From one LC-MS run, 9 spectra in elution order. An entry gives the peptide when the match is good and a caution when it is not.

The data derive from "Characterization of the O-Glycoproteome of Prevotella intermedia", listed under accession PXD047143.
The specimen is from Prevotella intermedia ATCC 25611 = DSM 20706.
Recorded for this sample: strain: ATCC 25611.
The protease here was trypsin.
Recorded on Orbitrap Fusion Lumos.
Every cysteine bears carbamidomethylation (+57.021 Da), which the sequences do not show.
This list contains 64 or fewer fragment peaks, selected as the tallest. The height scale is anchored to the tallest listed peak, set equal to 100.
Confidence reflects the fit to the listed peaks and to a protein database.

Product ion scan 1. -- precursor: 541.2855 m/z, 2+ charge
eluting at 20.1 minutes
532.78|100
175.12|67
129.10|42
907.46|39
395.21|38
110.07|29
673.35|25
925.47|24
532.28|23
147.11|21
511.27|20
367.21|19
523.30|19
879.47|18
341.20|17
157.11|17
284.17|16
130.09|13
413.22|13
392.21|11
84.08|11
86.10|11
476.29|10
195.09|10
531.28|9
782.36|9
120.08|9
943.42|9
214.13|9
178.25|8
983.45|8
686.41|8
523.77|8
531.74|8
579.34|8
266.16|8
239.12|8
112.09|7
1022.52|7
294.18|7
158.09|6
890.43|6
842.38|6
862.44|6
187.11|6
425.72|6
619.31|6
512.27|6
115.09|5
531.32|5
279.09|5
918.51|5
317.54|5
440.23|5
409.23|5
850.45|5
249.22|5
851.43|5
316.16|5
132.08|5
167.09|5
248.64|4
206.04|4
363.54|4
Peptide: RGW(+15.99)SVAPHR - 60%
Assigned peaks: 175.12 (y1), 409.23 (y3), 579.34 (y5), 925.47 (y8), 214.13 (b2), 673.35 (b6), 907.46 (b8), 157.11 (y1-18), 158.09 (y1-17), 392.21 (y3-17), 851.43 (y7-17), 425.72 (y7-18(2+)), 890.43 (b8-17), 879.47 (a8), 532.28 (precursor-18(2+)), 532.78 (precursor-17(2+)), 187.11 (internal-SV), 110.07 (imm H), 112.09 (imm R-17)

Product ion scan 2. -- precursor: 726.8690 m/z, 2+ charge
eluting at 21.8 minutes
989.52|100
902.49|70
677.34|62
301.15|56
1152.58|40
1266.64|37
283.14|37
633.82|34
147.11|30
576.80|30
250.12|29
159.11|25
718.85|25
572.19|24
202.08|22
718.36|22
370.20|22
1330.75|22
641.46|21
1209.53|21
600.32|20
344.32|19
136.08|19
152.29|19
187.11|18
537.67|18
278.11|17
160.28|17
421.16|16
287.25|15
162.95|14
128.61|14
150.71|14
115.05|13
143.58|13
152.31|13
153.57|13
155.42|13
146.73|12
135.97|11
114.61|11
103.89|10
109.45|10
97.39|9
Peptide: VSNYSGNAEKIE(+14.02)K - 45%; VSNYSGNAE(+14.02)KIEK - 40%
Assigned peaks, taking the likeliest candidate: 147.11 (y1), 902.49 (y8), 989.52 (y9), 1152.58 (y10), 576.80 (y10(2+)), 1266.64 (y11), 633.82 (y11(2+)), 677.34 (y12(2+)), 187.11 (b2), 301.15 (b3), 283.14 (b3-18), 159.11 (a2), 718.36 (precursor-17(2+)), 202.08 (internal-SN), 250.12 (internal-NY-28), 278.11 (internal-NY), 136.08 (imm Y)

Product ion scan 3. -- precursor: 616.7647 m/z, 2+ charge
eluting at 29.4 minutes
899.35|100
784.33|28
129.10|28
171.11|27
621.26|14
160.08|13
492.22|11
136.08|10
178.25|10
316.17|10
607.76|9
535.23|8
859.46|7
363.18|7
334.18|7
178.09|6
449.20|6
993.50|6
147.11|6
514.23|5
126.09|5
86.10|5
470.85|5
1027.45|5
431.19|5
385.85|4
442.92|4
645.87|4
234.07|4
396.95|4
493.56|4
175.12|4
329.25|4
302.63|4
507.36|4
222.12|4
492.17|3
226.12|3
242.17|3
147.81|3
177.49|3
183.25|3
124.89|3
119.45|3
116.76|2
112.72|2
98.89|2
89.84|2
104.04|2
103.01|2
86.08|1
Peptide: (+42.01)-YKDYEEGMR - 90%
Molecular formula: C53H77N13O19S
Assigned peaks: 175.12 (y1), 363.18 (y3), 492.22 (y4), 621.26 (y5), 784.33 (y6), 899.35 (y7), 1027.45 (y8), 514.23 (y8(2+)), 334.18 (b2), 449.20 (b3), 302.63 (y5-17(2+)), 316.17 (b2-18), 431.19 (b3-18), 178.09 (a1), 607.76 (precursor-18(2+)), 136.08 (imm Y)

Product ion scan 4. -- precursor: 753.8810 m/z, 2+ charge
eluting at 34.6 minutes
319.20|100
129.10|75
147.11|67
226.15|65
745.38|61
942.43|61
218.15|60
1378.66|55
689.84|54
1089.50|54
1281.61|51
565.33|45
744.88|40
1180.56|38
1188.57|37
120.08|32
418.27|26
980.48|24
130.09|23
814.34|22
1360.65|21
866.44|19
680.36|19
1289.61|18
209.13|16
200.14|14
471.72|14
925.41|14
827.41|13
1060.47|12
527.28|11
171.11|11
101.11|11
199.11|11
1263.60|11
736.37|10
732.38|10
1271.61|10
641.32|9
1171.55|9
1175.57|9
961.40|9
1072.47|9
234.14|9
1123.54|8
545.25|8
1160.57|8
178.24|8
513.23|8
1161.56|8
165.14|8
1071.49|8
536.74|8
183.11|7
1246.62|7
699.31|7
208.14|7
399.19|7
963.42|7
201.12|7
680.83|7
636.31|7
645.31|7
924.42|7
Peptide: KPTGE(+14.02)NWDFVTAK - 90%
Molecular formula: C69H103N17O21
Assigned peaks: 147.11 (y1), 218.15 (y2), 319.20 (y3), 418.27 (y4), 565.33 (y5), 680.36 (y6), 866.44 (y7), 980.48 (y8), 1123.54 (y9), 1180.56 (y10), 1281.61 (y11), 1378.66 (y12), 689.84 (y12(2+)), 226.15 (b2), 527.28 (b5), 641.32 (b6), 827.41 (b7), 942.43 (b8), 471.72 (b8(2+)), 1089.50 (b9), 545.25 (b9(2+)), 1188.57 (b10), 1289.61 (b11), 645.31 (b11(2+)), 1360.65 (b12), 680.83 (b12(2+)), 129.10 (y1-18), 130.09 (y1-17), 200.14 (y2-18), 201.12 (y2-17), 1263.60 (y11-18), 208.14 (b2-18), 209.13 (b2-17), 924.42 (b8-18), 925.41 (b8-17), 1071.49 (b9-18), 1072.47 (b9-17), 536.74 (b9-17(2+)), 1171.55 (b10-17), 1271.61 (b11-18), 636.31 (b11-18(2+)), 101.11 (a1), 1160.57 (a10), 744.88 (precursor-18(2+)), 745.38 (precursor-17(2+)), 171.11 (internal-PT-28), 199.11 (internal-PT), 399.19 (internal-PTGE(+14.02)), 513.23 (internal-PTGE(+14.02)N), 699.31 (internal-PTGE(+14.02)NW), 120.08 (imm F)

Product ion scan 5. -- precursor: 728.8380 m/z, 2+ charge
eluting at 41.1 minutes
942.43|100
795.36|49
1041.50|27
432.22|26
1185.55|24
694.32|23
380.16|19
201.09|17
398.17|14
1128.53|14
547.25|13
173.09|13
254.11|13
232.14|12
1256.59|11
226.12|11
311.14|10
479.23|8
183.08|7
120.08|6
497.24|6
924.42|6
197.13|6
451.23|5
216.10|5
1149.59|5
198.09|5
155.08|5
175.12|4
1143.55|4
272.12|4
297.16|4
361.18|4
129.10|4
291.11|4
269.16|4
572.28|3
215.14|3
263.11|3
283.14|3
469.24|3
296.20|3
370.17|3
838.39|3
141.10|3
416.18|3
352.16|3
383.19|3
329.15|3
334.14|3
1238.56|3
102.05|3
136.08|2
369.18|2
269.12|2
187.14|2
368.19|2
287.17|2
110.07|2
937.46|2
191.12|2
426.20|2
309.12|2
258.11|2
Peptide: EAAGSVFTFDAEGR - 75%
Assigned peaks: 175.12 (y1), 232.14 (y2), 361.18 (y3), 432.22 (y4), 547.25 (y5), 694.32 (y6), 795.36 (y7), 942.43 (y8), 1041.50 (y9), 1128.53 (y10), 1185.55 (y11), 1256.59 (y12), 201.09 (b2), 272.12 (b3), 329.15 (b4), 416.18 (b5), 924.42 (y8-18), 183.08 (b2-18), 254.11 (b3-18), 311.14 (b4-18), 398.17 (b5-18), 497.24 (b6-18), 102.05 (a1), 173.09 (a2), 198.09 (internal-AGS-18), 216.10 (internal-AGS), 258.11 (internal-AEG), 334.14 (internal-FDA), 120.08 (imm F)

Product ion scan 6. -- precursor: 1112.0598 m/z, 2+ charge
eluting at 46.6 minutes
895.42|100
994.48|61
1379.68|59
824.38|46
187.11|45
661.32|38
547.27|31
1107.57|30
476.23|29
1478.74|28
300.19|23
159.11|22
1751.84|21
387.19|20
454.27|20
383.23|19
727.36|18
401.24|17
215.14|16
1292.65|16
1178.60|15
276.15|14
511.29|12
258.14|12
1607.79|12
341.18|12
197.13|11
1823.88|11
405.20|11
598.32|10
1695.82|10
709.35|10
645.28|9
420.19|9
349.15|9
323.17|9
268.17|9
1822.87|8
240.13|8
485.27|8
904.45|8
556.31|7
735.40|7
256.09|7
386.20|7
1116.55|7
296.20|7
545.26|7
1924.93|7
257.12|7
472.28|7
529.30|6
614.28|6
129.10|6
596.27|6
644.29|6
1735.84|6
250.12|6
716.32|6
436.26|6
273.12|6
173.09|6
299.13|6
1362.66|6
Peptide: SVLTAGSEVSNALVAYNAAEEK - 99%
Molecular formula: C95H155N25O36 | Termini: one end was not made by the enzyme
Assigned peaks: 276.15 (y2), 405.20 (y3), 476.23 (y4), 547.27 (y5), 661.32 (y6), 824.38 (y7), 895.42 (y8), 994.48 (y9), 1107.57 (y10), 1178.60 (y11), 1292.65 (y12), 1379.68 (y13), 1478.74 (y14), 1607.79 (y15), 1751.84 (y17), 1822.87 (y18), 187.11 (b2), 300.19 (b3), 401.24 (b4), 472.28 (b5), 529.30 (b6), 1116.55 (b12), 129.10 (y1-18), 258.14 (y2-18), 387.19 (y3-18), 644.29 (y6-17), 1362.66 (y13-17), 383.23 (b4-18), 454.27 (b5-18), 511.29 (b6-18), 598.32 (b7-18), 727.36 (b8-18), 159.11 (a2), 173.09 (internal-TA), 197.13 (internal-LT-18), 215.14 (internal-LT), 257.12 (internal-NAA), 273.12 (internal-SNA), 349.15 (internal-AYN), 386.20 (internal-SNAL), 420.19 (internal-AYNA), 1823.88 (y18 iso1)

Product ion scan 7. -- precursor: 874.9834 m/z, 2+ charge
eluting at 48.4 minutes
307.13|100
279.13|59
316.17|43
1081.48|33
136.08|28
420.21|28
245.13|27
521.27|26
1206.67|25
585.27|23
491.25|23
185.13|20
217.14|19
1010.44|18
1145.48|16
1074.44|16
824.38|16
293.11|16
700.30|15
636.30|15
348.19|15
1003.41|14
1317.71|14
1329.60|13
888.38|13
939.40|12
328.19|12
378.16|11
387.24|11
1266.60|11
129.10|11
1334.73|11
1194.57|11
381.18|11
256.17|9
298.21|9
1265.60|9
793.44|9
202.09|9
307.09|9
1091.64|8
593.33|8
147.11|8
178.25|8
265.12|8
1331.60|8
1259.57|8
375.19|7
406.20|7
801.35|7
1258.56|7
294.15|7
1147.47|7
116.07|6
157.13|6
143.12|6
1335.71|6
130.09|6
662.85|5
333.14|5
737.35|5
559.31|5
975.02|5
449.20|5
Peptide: MLAVQN(+0.98)GKLSIFDIAK - 65%
Assigned peaks: 147.11 (y1), 593.33 (y5), 793.44 (y7), 1091.64 (y10), 1206.67 (y11), 1334.73 (y12), 245.13 (b2), 316.17 (b3), 129.10 (y1-18), 130.09 (y1-17), 1317.71 (y12-17), 217.14 (a2)

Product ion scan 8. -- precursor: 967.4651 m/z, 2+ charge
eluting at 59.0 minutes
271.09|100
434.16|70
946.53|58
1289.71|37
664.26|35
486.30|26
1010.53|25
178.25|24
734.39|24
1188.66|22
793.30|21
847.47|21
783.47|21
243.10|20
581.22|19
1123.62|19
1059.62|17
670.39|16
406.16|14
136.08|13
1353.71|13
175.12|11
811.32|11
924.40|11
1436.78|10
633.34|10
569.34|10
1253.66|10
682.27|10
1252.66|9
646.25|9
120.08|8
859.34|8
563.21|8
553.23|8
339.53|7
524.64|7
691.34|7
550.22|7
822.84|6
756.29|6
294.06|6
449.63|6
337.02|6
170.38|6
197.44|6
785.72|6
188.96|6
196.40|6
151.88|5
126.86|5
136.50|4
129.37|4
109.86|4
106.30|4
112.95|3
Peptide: (+26.02)-EDYFTEIYITM(+15.99)PTLR - 90%
From protein: Putative auto-transporter adhesin head GIN domain-containing protein (CTM53_05775, A0AAJ3VF56) | Position in protein: 110-124
Assigned peaks: 175.12 (y1), 486.30 (y4), 633.34 (y5), 734.39 (y6), 847.47 (y7), 1010.53 (y8), 1123.62 (y9), 1252.66 (y10), 1353.71 (y11), 271.09 (b2), 434.16 (b3), 581.22 (b4), 682.27 (b5), 811.32 (b6), 924.40 (b7), 569.34 (y5-64), 670.39 (y6-64), 783.47 (y7-64), 946.53 (y8-64), 1059.62 (y9-64), 1188.66 (y10-64), 1289.71 (y11-64), 1436.78 (y12-64), 563.21 (b4-18), 664.26 (b5-18), 793.30 (b6-18), 243.10 (a2), 406.16 (a3), 553.23 (a4), 120.08 (imm F), 136.08 (imm Y), 1253.66 (y10 iso1)

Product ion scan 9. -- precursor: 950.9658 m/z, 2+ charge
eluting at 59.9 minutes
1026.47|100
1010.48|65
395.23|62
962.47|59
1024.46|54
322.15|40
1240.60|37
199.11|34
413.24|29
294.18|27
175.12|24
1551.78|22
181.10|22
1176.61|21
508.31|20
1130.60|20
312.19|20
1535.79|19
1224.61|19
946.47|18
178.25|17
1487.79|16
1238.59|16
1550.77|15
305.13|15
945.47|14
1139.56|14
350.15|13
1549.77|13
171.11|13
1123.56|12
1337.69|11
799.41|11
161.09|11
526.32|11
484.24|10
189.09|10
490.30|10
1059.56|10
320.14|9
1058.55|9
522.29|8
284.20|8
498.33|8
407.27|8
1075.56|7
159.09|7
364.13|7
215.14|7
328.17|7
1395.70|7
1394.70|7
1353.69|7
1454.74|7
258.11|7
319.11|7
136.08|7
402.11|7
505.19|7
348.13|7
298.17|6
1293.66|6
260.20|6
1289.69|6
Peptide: WYPTITIPVM(+15.99)VYMDR - 45%; WYPTITIPVMVYM(+15.99)DR - 25%
Assigned peaks, taking the likeliest candidate: 175.12 (y1), 1026.47 (y8), 1139.56 (y9), 1240.60 (y10), 1353.69 (y11), 1454.74 (y12), 1551.78 (y13), 350.15 (b2), 962.47 (y8-64), 1075.56 (y9-64), 1176.61 (y10-64), 1289.69 (y11-64), 1487.79 (y13-64), 322.15 (a2), 294.18 (internal-PTI-18), 312.19 (internal-PTI), 413.24 (internal-PTIT), 526.32 (internal-PTITI), 136.08 (imm Y), 159.09 (imm W)